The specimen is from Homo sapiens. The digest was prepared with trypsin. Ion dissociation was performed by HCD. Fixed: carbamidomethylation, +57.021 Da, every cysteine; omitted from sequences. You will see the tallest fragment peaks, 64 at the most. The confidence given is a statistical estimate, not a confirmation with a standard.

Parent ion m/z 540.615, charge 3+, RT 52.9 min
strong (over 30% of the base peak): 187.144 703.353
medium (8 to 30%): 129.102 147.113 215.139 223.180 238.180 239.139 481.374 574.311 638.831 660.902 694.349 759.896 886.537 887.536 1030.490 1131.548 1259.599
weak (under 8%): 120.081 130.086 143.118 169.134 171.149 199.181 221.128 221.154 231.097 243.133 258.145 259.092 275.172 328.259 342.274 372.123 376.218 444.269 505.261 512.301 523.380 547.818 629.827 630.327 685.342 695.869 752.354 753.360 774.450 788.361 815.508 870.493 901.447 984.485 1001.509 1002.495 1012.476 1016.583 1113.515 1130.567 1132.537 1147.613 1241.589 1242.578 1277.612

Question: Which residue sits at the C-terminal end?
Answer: The residue is lysine (K).

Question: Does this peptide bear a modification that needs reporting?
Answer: No reportable modification.

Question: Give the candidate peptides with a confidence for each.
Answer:
* TLEEMELRIETQK: 0.99

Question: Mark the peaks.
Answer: 147.113 [y1], 275.172 [y2], 376.218 [y3], 505.261 [y4], 774.450 [y6], 887.536 [y7], 444.269 [y7^2], 1147.613 [y9], 574.311 [y9^2], 638.831 [y10^2], 703.353 [y11^2], 759.896 [y12^2], 215.139 [b2], 1002.495 [b8], 129.102 [y1-18], 130.086 [y1-17], 258.145 [y2-17], 629.827 [y10-18^2], 694.349 [y11-18^2], 984.485 [b8-18], 187.144 [a2], 231.097 [int(ET)], 243.133 [int(LE)], 259.092 [int(EE)], 630.327 [y10-18^2 iso1]